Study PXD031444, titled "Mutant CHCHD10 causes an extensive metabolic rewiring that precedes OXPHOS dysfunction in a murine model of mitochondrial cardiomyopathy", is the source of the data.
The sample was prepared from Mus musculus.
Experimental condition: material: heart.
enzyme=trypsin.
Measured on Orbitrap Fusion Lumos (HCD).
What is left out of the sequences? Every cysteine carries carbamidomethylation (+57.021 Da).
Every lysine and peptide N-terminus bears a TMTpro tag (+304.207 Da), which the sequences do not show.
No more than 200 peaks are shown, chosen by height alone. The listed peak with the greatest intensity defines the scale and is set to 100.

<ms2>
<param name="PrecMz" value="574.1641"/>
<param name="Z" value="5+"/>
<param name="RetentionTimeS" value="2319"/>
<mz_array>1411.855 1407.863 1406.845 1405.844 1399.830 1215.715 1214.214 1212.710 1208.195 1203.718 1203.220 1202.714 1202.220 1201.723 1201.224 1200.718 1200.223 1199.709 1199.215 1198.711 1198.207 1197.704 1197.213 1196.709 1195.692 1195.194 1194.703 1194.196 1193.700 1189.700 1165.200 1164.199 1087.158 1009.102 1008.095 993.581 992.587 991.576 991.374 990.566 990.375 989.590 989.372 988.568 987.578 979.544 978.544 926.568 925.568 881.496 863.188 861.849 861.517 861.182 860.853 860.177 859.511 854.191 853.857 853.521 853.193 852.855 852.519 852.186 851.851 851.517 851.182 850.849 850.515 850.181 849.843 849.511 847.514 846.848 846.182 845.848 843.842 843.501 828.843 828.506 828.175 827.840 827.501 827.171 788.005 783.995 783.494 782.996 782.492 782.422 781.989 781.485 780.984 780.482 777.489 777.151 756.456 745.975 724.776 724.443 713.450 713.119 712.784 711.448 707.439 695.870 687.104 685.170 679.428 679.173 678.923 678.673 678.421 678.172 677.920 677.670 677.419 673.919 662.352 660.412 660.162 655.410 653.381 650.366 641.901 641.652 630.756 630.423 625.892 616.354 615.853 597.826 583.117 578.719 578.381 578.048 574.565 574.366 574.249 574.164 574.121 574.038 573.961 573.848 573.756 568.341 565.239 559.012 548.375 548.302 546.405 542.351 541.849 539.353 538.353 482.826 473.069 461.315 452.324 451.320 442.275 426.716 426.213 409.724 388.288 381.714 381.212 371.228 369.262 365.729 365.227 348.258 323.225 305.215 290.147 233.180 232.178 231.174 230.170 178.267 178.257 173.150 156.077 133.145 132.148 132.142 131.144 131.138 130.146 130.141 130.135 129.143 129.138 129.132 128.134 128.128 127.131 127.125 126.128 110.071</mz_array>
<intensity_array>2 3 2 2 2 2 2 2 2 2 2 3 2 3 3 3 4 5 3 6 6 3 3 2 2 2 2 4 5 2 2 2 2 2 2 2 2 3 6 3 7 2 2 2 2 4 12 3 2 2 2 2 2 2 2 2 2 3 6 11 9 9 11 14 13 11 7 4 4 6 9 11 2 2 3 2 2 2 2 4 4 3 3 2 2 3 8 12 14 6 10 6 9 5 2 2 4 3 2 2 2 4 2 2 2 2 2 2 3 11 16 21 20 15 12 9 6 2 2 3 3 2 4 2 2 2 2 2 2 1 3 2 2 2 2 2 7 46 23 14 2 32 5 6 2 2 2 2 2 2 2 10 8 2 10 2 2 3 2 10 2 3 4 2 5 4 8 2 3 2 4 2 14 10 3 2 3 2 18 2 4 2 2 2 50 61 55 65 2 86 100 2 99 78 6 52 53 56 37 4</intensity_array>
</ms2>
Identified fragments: tag reporter (126.128) | tag reporter (127.125) | tag reporter (127.131) | tag reporter (128.128) | tag reporter (128.134) | tag reporter (129.132) | tag reporter (129.138) | tag reporter (129.143) | tag reporter (130.135) | tag reporter (130.141) | tag reporter (130.146) | tag reporter (131.138) | tag reporter (131.144) | tag reporter (132.142) | tag reporter (132.148) | tag reporter (133.145) | intact tag (305.215) | b1++ (369.262) | y1+ (451.320) | y1+ 13C (452.324) | y2+ (538.353) | y2+ 13C (539.353) | precursor^5 (574.164) | b5+++ (630.423) | b5+++ 13C (630.756) | y3+ (653.381) | y8++ (756.456) | b9+++ (777.151) | b9+++ 13C (777.489) | y4+ (782.422) | y5+ (881.496) | y6+ (978.544) | y6+ 13C (979.544)
Putative peptide: KKWTKPVEDSK
Probability correct: 90%
Error: +2.9 ppm
Cleavages seen: 8 of 10
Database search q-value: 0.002
Protein: NADH dehydrogenase (Ubiquinone) flavoprotein 3 (Ndufv3, Q91WP8)